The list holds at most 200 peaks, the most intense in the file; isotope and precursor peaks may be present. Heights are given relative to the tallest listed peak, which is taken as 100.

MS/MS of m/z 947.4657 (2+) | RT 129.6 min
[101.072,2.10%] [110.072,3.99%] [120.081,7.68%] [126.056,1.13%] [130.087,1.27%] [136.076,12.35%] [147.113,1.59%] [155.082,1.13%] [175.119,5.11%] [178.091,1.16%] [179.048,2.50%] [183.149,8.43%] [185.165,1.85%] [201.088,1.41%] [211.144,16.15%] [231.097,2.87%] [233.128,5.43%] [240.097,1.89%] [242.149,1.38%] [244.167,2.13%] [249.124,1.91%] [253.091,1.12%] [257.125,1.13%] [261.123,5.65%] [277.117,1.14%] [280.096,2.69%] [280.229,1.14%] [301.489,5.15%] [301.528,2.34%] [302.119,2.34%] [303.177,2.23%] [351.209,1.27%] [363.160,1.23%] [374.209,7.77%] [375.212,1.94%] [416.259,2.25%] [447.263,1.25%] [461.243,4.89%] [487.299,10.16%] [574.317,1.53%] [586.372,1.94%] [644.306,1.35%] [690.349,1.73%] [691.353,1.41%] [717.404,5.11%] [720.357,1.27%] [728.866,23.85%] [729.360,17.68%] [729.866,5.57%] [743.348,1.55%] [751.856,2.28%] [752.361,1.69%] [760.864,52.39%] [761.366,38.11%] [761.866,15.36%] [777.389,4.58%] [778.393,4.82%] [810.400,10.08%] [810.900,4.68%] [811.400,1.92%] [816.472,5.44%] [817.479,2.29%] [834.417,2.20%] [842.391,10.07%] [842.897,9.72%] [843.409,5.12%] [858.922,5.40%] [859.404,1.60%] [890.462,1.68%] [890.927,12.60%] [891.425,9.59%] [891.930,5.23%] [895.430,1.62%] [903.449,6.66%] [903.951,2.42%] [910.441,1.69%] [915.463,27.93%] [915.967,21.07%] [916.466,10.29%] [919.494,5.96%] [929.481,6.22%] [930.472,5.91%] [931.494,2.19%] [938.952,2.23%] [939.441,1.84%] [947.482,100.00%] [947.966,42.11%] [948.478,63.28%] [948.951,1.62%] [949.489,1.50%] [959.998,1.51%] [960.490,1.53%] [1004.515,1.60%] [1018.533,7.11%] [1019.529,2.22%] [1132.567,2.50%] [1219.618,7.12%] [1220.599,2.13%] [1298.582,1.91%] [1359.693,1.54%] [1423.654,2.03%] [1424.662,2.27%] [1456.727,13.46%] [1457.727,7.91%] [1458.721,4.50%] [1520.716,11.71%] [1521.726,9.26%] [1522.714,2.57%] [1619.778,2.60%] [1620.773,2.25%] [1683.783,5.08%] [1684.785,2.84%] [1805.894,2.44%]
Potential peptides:
- IPYPGM[+15.9949]SNSDVMVALQR | 99%
Molecular formula: C81H132N22O26S2
Precursor error: +2.3 ppm
Intensity explained: 55%
Bonds covered: 15 of 16
Protein's organism: Gallus gallus
Measured neutral mass: 1892.917 Da
Fragment assignments:
175.12 → y1
303.18 → y2
416.26 → y3
487.30 → y4
586.37 → y5
717.40 → y6
816.47 → y7
931.49 → y8
1018.53 → y9
1132.57 → y10
1219.62 → y11
1423.65 → y13
1520.72 → y14
760.86 → y14++
1683.78 → y15
842.39 → y15++
890.93 → y16++
211.14 → b2
374.21 → b3
1456.73 → y14-CH4SO
728.87 → y14-CH4SO++
751.86 → y14-H2O++
1619.78 → y15-CH4SO
810.40 → y15-CH4SO++
858.92 → y16-CH4SO++
183.15 → a2
915.46 → precursor-CH4SO++
938.95 → precursor-NH3++
155.08 → int PG
233.13 → int PY-CO
242.15 → int LQ
261.12 → int PY
302.12 → int PGM[+15.9949]
101.07 → immonium Q
136.08 → immonium Y
375.21 → b3 M+1
752.36 → y14-H2O++ M+1
761.37 → y14++ M+1
761.87 → y14++ M+2
810.90 → y15-CH4SO++ M+1
811.40 → y15-CH4SO++ M+2
817.48 → y7 M+1
842.90 → y15++ M+1
891.43 → y16++ M+1
891.93 → y16++ M+2
915.97 → precursor-CH4SO++ M+1
916.47 → precursor-CH4SO++ M+2
1019.53 → y9 M+1
1424.66 → y13 M+1
1457.73 → y14-CH4SO M+1
1458.72 → y14-CH4SO M+2
1521.73 → y14 M+1
1620.77 → y15-CH4SO M+1
1684.79 → y15 M+1

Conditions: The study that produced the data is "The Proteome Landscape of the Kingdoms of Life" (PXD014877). Sample conditions: organism: Gallus gallus; fraction: high-pH fraction 7. Digestion: trypsin. The spectra come from Q Exactive, and fragmentation was by HCD.